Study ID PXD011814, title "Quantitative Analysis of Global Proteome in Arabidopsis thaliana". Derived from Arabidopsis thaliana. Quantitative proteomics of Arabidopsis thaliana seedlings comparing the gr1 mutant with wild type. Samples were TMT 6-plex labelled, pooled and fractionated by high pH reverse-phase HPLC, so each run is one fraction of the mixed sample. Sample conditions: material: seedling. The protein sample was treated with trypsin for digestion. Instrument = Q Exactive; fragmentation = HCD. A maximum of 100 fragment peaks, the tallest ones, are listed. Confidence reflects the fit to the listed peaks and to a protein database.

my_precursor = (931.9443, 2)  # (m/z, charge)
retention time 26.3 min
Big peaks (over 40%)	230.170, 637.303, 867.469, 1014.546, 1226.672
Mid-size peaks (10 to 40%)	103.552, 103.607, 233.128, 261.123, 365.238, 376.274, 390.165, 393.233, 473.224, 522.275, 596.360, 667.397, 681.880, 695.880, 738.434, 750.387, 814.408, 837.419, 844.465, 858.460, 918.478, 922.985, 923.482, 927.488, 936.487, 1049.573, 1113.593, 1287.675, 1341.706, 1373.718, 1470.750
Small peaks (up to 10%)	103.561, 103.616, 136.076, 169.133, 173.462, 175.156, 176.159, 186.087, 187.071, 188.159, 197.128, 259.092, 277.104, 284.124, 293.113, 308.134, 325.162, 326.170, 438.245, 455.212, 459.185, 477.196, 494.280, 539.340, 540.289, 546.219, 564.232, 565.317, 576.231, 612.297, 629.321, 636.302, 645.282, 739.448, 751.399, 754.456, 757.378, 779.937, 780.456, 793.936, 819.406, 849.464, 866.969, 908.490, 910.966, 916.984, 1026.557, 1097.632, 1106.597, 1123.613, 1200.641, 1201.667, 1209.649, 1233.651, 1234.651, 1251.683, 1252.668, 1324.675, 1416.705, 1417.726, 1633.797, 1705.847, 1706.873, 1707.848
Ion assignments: 376.274 -> y1 +K(+229.16), 539.340 -> y2 +Y, 596.360 -> y3 +G, 667.397 -> y4 +A, 738.434 -> y5 +A, 867.469 -> y6 +E, 1014.546 -> y7 +F, 1200.641 -> y9 +SV, 1287.675 -> y10 +S, 1416.705 -> y11 +E, 187.071 -> b2 +GE, 284.124 -> b3 +P, 576.231 -> b5 +YE, 849.464 -> y6-H2O, 390.165 -> int(EPY), 477.196 -> int(PYES), 564.232 -> int(PYESS), 136.076 -> immonium Y, 230.170 -> tag ion
Possible identities:
* GEPYESSVFEAAGYK(+229.16) (prob. 90%)
Molecular formula: C82[13C]4H124N17[15N]O28 | Calculated mass: 1861.8937 Da | Neutral mass: 1861.874 Da